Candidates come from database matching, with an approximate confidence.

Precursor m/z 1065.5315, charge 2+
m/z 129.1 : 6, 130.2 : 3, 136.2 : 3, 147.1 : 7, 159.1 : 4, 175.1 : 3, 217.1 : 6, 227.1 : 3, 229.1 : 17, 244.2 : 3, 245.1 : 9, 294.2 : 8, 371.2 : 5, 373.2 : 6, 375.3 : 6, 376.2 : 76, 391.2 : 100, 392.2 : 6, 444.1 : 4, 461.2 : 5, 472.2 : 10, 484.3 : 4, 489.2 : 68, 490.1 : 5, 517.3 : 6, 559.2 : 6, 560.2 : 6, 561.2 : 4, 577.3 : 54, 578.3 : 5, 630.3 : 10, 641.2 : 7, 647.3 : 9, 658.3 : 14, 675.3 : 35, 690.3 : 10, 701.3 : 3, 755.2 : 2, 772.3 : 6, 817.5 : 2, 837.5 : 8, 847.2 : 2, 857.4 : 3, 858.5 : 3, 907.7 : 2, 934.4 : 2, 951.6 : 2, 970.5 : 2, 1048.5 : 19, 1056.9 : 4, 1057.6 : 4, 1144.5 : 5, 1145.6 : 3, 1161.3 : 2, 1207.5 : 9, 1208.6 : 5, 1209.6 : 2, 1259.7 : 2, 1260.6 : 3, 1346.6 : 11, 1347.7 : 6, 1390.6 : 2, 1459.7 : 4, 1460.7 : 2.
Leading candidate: WLDQQISDSSLGVEHFLR - high, 90%
Mods: none | Molecular formula: C95H144N26O30 | Monoisotopic mass: 2129.0542 Da | Precursor mass error: -2.7 ppm | Explained intensity: 9% | Bond coverage: 9 of 17 | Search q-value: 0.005 | Species: Xenopus laevis | Precursor neutral mass: 2129.048 Da
Matched peaks: 175.1: y1 | 701.3: y5 | 857.4: y7 | 970.5: y8 | 1057.6: y9 | 1144.5: y10 | 1259.7: y11 | 630.3: y11^2+ | 1346.6: y12 | 1459.7: y13 | 1145.6: y10 iso1 | 1347.7: y12 iso1 | 1460.7: y13 iso1

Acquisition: The sample comes from Xenopus laevis. Recorded for this sample: material: egg extract; extract: biotinylated H3.3 N-terminal tail peptide pull-down, streptavidin beads. Digest: trypsin. Instrument: Orbitrap Fusion, HCD. Fragments were measured at unit resolution, so match them within 0.5 m/z.